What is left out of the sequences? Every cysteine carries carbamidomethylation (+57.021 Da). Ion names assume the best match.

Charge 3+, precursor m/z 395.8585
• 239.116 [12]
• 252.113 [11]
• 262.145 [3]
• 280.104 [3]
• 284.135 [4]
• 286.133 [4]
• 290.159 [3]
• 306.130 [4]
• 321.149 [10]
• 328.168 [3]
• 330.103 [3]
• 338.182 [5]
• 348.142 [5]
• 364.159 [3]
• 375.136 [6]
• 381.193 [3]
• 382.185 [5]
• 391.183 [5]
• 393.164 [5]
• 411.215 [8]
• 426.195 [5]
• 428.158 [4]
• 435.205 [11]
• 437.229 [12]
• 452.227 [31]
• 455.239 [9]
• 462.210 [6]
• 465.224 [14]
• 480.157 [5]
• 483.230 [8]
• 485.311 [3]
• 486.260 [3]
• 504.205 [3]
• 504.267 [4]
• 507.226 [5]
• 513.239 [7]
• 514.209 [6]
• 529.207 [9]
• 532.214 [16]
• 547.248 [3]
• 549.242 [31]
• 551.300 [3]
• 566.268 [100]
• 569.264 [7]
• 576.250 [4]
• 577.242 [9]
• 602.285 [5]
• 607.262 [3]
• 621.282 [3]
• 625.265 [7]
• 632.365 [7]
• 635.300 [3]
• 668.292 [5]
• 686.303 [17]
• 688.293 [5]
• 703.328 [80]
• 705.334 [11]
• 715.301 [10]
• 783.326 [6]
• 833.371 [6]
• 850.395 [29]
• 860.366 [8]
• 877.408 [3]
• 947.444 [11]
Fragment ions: b2 at 239.116, y6(3+) at 284.135, y2 at 338.182, internal PFH at 382.185, y3-NH3 at 435.205, y3 at 452.227, a4 at 455.239, b4-H2O at 465.224, b4 at 483.230, y4-NH3 at 549.242, y4 at 566.268, b5-H2O at 602.285, y5-NH3 at 686.303, y5 at 703.328, y6-NH3 at 833.371, y6 at 850.395, y7 at 947.444
Possible sequences:
  HTPFHNNYR - firm, 99%
Mods: none
Chemical formula: C53H72N18O14
Intensity explained: 59%
Bond coverage: 6 of 8
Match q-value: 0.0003
Protein's organism: Flavobacterium johnsoniae
Precursor neutral mass: 1184.554 Da
Order not shown by the fragments: H1-T2, Y8-R9

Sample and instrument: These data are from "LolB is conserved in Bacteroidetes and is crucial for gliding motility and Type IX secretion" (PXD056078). Sample from Flavobacterium johnsoniae. The protease here was trypsin. Instrument for these spectra: timsTOF Pro.